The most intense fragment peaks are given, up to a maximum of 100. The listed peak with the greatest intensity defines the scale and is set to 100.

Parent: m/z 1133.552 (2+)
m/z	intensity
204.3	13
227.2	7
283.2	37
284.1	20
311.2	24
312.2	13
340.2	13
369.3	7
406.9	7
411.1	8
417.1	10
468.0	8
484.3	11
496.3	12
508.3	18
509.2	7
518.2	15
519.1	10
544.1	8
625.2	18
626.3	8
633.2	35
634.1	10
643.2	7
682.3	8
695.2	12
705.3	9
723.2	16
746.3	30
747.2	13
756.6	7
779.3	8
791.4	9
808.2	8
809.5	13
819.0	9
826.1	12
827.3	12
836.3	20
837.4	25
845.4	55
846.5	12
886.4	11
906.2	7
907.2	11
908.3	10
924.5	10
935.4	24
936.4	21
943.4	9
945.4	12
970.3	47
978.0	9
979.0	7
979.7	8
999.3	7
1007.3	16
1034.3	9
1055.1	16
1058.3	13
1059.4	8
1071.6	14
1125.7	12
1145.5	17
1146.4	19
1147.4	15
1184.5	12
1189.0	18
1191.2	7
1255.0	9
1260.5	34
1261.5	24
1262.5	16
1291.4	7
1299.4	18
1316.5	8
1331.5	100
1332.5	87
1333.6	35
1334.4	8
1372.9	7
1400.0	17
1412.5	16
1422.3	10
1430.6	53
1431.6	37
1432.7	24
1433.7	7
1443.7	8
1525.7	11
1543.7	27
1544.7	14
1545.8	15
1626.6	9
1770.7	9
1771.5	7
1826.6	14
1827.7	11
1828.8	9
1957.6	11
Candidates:
* FYEGPELVADSNVVLDTTMR(+10) (confident)
Elemental formula: C93[13C]6H154N20[15N]4O34S | Explained intensity: 44% | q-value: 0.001 | From protein: Cartilage oligomeric matrix protein (COMP, A0A8D2BJ94) | Residues whose order the peaks leave open: F1-Y2, E3-E6, S11-V13, T18-R20
Annotation:
m/z 1331.5: y12+
m/z 1332.5: y12+ 13C
m/z 845.4: y7+
m/z 1430.6: y13+
m/z 1431.6: y13+ 13C
m/z 283.2: a2+
m/z 633.2: y5+
m/z 1260.5: y11+
m/z 746.3: y6+
m/z 1543.7: y14+
m/z 311.2: b2+
m/z 935.4: b8+
m/z 1261.5: y11+ 13C
m/z 836.3: b7+
m/z 1145.5: y10+
m/z 723.2: b6+
m/z 518.2: y4+
m/z 1544.7: y14+ 13C
m/z 747.2: y6+ 13C
m/z 846.5: y7+ 13C
m/z 695.2: a6+
m/z 1525.7: y14-H2O+
m/z 634.1: y5+ 13C
m/z 417.1: y3+
m/z 705.3: b6-H2O+

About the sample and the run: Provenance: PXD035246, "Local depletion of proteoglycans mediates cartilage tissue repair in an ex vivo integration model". The sample was taken from Sus scrofa domesticus. Recorded for this sample: material: articular cartilage explant; medium: SILAC DMEM with 10% dialyzed FBS, heavy arginine and lysine. Proteins were proteolysed with trypsin. Setup: Orbitrap Fusion Lumos, HCD. Fragment masses are of low resolution, good to about 0.5 m/z.